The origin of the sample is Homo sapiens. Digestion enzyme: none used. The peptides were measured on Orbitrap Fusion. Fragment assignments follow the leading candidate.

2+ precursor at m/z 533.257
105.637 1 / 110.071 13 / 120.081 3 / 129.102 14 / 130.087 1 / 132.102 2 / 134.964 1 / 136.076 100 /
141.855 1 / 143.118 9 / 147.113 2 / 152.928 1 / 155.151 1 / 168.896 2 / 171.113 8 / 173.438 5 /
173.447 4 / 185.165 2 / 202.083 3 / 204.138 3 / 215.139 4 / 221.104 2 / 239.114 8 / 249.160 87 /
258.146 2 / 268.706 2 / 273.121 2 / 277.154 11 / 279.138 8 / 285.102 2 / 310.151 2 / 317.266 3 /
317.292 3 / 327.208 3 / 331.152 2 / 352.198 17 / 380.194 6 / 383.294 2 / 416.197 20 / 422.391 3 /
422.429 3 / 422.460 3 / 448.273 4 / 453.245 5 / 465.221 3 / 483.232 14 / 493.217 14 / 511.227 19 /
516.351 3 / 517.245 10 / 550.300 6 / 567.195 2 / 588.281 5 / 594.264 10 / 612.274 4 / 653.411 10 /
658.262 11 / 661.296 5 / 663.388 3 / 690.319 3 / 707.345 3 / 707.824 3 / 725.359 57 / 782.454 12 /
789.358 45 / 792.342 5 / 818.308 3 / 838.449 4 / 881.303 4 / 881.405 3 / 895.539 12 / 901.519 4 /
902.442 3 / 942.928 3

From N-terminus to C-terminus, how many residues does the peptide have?
It contains 9 residues.

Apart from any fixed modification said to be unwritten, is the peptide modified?
Yes; oxidation on M8.

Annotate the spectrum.
110.071 [immonium H], 132.102 [y1], 136.076 [immonium Y], 202.083 [int(SN)], 215.139 [y2-CH4SO], 221.104 [int(TH-H2O)], 239.114 [int(TH)], 249.160 [a2], 273.121 [int(SNA)], 277.154 [b2], 279.138 [y2], 285.102 [int(HM(+15.99))], 310.151 [int(ATH)], 352.198 [y3-CH4SO], 416.197 [y3], 453.245 [y4-CH4SO], 517.245 [y4], 588.281 [y5], 725.359 [y7-CH4SO], 789.358 [y7], 838.449 [y8-CH4SO], 902.442 [y8]

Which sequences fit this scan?
YISNATHM(+15.99)L [secure]

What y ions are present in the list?
y1, y2, y3, y4, y5, y7 and y8.